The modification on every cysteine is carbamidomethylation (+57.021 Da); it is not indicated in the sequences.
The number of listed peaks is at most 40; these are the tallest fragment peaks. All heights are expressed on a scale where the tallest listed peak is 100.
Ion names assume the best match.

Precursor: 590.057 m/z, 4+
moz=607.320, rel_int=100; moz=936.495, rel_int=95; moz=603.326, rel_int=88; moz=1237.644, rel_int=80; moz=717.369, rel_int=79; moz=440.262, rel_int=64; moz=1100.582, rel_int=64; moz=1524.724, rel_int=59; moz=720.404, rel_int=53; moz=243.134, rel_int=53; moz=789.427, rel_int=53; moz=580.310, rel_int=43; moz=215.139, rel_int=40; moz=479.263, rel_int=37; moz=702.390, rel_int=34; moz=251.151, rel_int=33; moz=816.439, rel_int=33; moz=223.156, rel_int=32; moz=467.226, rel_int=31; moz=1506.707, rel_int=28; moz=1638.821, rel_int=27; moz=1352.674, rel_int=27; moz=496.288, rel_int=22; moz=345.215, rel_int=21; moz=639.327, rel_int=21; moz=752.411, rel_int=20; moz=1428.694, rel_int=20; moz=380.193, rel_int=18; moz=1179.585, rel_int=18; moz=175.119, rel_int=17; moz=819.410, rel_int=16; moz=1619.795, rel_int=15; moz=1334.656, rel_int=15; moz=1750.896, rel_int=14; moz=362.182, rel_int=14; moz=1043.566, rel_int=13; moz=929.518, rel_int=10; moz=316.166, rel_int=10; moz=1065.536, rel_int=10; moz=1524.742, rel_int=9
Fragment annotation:
175.119 → y1
215.139 → int. IE-CO
223.156 → a2
243.134 → int. IE
251.151 → b2
362.182 → b3-H2O
380.193 → b3
467.226 → y3
479.263 → b4
580.310 → y4
607.320 → b5
702.390 → b6-H2O
717.369 → y5
720.404 → b6
816.439 → y6
819.410 → y14 2+
929.518 → y7
1043.566 → y8
1100.582 → y9
1237.644 → y10
1334.656 → y11-H2O
1352.674 → y11
1428.694 → b13
1506.707 → y13-H2O
1524.724 → y13
1524.742 → b14-NH3
1619.795 → y14-H2O
1750.896 → y15
Interpretation: HIEVQLLGDN(+0.98)HGNIVHLYER, 0.98
PTMs: deamidation on N10 | Calculated mass: 2356.1924 Da | Intensity explained: 69% | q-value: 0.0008 | Source protein: Pyruvate carboxylase (SMACR_05967, A0A8S8ZUM7) | Species: Sordaria macrospora

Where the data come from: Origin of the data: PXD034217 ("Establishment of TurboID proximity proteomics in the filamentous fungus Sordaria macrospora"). Sample from Sordaria macrospora. Proteolytic enzyme: trypsin. Instrument used: Q Exactive HF. Peaks come from MaxQuant's processed lists, in which most multiply charged fragments are given as 1+.